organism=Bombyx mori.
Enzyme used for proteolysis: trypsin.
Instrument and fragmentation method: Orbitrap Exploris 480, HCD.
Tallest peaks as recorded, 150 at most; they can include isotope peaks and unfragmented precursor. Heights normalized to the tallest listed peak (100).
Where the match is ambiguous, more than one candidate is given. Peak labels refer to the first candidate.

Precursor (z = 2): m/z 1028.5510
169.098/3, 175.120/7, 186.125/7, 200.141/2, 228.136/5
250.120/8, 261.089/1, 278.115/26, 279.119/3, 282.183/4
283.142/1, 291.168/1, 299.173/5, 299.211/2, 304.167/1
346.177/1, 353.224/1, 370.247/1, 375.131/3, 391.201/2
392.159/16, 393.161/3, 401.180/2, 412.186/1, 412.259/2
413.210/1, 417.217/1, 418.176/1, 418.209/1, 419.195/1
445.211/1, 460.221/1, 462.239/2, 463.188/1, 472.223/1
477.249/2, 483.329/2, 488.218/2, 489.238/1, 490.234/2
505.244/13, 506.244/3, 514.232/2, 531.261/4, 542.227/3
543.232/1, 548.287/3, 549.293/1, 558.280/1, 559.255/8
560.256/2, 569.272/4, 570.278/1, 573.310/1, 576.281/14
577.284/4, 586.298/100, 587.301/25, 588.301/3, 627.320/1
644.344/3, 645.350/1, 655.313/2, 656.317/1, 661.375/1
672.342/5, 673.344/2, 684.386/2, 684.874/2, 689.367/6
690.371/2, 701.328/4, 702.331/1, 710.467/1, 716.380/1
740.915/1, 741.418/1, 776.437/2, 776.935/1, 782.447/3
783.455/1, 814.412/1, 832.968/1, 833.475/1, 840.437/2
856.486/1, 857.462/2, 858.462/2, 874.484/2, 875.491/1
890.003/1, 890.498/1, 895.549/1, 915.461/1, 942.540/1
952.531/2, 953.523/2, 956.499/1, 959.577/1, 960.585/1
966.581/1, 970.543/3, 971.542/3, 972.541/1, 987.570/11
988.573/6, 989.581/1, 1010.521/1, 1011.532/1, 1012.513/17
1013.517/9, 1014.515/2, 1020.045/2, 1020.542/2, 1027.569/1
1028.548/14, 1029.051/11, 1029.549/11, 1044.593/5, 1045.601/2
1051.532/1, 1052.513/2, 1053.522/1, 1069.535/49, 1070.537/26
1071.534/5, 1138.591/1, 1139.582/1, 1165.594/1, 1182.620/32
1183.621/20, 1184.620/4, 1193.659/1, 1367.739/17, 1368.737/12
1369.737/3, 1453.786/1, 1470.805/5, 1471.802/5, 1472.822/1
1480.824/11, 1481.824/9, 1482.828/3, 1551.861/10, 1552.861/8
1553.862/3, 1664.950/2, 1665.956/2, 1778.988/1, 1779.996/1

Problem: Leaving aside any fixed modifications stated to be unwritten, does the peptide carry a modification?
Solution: Yes, as follows: carbamidomethylation on K7.

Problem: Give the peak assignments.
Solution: internal PA (169.098), y1 (175.120), internal NL-CO (200.141), internal NL (228.136), a2 (250.120), b2-NH3 (261.089), b2 (278.115), b2 13C (279.119), internal PAN (283.142), internal NLA (299.173), internal LK[Carbamidomethyl] (299.211), y2 (304.167), internal ALK[Carbamidomethyl] (370.247), b3-NH3 (375.131), internal YNL (391.201), b3 (392.159), b3 13C (393.161), y3-NH3 (401.180), internal PANE (412.186), internal NLAL (412.259), y3 (418.209), internal YNLA (462.239), y4-NH3 (472.223), a4 (477.249), internal LALK[Carbamidomethyl] (483.329), b4-NH3 (488.218), b4 (505.244), b4 13C (506.244), a5 (548.287), a5 13C (549.293), b5-NH3 (559.255), b5-NH3 13C (560.256), y5-NH3 (569.272), y5-NH3 13C (570.278), b5 (576.281), b5 13C (577.284), y5 (586.298), y5 13C (587.301), y5 13C2 (588.301), a6 (661.375), b6-NH3 (672.342), b6-NH3 13C (673.344), b6 (689.367), b6 13C (690.371), y6 (701.328), y6 13C (702.331), y13^2+ (740.915), y13^2+ 13C (741.418), y14^2+ (776.437), y14^2+ 13C (776.935), y7 (814.412), b7-NH3 (857.462), b7-NH3 13C (858.462), b7 (874.484), b7 13C (875.491), y16^2+ (890.003), y16^2+ 13C (890.498), y8 (915.461), a8 (959.577), a8 13C (960.585), b8-NH3 (970.543), b8-NH3 13C (971.542), b8-NH3 13C2 (972.541), b8 (987.570), b8 13C (988.573), b8 13C2 (989.581), y9 (1012.513), y9 13C (1013.517), y9 13C2 (1014.515), p-NH3^2+ (1020.045), p-NH3^2+ 13C (1020.542), p^2+ (1028.548), p^2+ 13C (1029.051), p^2+ 13C2 (1029.549), b9 (1044.593), b9 13C (1045.601), y10-H2O (1051.532), y10-NH3 (1052.513), y10-NH3 13C (1053.522), y10 (1069.535), y10 13C (1070.537), y10 13C2 (1071.534), y11-NH3 (1165.594), y11 (1182.620), y11 13C (1183.621), y11 13C2 (1184.620), y12 (1367.739), y12 13C (1368.737), y12 13C2 (1369.737), b13-NH3 (1453.786), b13 (1470.805), b13 13C (1471.802), y13 (1480.824), y13 13C (1481.824), y13 13C2 (1482.828), y14 (1551.861), y14 13C (1552.861), y14 13C2 (1553.862), y15 (1664.950), y15 13C (1665.956), y16 (1778.988), y16 13C (1779.996)

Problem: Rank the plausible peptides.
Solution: NYNLALK[Carbamidomethyl]LGPTLDPANER - 0.90

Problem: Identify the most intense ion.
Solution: The signal at m/z 586.298 is annotated y5: the last 5 residues (PANER), charge 1+.

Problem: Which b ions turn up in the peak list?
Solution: b2, b3, b4, b5, b6, b7, b8, b9 and b13.

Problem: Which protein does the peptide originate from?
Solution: Low molecular mass lipoprotein PBMHPC-21 (P09337), residues 119 to 136; it is shared, with other genes numbering 1.